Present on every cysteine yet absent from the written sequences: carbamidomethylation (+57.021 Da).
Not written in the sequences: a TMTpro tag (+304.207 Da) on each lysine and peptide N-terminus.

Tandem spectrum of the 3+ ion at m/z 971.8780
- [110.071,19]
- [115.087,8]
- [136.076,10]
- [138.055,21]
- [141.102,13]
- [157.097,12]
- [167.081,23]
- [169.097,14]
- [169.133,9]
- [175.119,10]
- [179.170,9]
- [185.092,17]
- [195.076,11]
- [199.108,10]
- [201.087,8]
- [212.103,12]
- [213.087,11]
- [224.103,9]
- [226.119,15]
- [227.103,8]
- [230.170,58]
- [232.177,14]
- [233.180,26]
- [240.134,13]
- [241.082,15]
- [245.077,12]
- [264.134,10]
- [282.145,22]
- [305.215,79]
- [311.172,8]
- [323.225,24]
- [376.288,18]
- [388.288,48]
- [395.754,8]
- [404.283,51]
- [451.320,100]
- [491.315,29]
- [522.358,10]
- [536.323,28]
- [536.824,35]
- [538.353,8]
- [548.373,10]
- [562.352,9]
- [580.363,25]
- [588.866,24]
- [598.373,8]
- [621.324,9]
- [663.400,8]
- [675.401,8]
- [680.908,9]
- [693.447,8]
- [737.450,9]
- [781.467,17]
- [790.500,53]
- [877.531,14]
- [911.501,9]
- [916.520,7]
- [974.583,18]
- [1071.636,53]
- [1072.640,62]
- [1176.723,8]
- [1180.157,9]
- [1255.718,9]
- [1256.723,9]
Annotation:
* 451.32 = y1+
* 580.36 = y2+
* 693.45 = y3+
* 790.50 = y4+
* 395.75 = y4++
* 877.53 = y5+
* 974.58 = y6+
* 1071.64 = y7+
* 536.32 = y7++
* 1255.72 = y9+
* 404.28 = b1+
* 491.32 = b2+
* 675.40 = b4+
* 562.35 = y2-H2O+
* 1176.72 = b6-H3PO4+
* 588.87 = b6-H3PO4++
* 680.91 = b8-H3PO4++
* 737.45 = b9-H3PO4++
* 376.29 = a1+
* 264.13 = PSP-H2O internal
* 282.15 = PSP internal
* 621.32 = PPSPLE internal
* 305.22 = intact tag
* 536.82 = y7++ 13C
* 1072.64 = y7+ 13C
* 1256.72 = y9+ 13C
Peptide: VSPSKS(ph)PSLSPSPPSPLEK - 95%
Monoisotopic mass: 2912.6082 Da | Matched intensity: 56% | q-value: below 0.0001 | Organism: Homo sapiens

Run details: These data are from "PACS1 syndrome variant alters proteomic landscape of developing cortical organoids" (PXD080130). Sampled organism(s): Homo sapiens. Sample conditions: material: cortical organoids. Proteins were subjected to digestion with trypsin. MS2 spectra: HCD, acquired on Orbitrap Fusion Lumos.